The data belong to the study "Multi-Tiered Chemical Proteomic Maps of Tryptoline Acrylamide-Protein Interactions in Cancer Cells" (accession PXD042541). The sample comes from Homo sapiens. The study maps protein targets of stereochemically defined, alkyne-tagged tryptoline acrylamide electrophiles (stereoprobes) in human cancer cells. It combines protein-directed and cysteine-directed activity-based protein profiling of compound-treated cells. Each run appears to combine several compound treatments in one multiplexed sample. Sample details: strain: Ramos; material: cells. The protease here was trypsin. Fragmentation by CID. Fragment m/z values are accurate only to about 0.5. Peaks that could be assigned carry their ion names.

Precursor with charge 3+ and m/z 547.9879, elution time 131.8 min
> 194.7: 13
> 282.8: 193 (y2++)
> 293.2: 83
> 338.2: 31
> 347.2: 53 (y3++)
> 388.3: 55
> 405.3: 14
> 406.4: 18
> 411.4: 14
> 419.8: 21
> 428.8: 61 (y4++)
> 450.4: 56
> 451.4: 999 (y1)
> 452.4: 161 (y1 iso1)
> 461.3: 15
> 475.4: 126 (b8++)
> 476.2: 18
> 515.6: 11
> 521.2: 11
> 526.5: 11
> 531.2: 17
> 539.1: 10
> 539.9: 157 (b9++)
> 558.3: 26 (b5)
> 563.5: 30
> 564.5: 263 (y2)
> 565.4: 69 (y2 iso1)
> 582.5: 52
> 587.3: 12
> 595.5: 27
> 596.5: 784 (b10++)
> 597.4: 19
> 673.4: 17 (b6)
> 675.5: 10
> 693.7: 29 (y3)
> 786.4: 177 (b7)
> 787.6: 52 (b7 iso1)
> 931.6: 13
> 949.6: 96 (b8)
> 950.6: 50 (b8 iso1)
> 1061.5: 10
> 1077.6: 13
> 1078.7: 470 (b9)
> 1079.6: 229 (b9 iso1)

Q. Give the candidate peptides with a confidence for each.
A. TPVLFDIYEIK(+304.21)
Estimated confidence: 0.95
Runners-up: -

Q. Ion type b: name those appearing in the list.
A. b5, b6, b7, b8, b9 and b10.

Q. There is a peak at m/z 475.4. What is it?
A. Peak m/z 475.4 -> b8++: the first 8 residues (TPVLFDIY), charge 2+.

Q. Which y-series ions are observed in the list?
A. y1, y2, y3 and y4.

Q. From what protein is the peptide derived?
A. Annexin A11 (ANXA11, P50995), residues 272 to 282.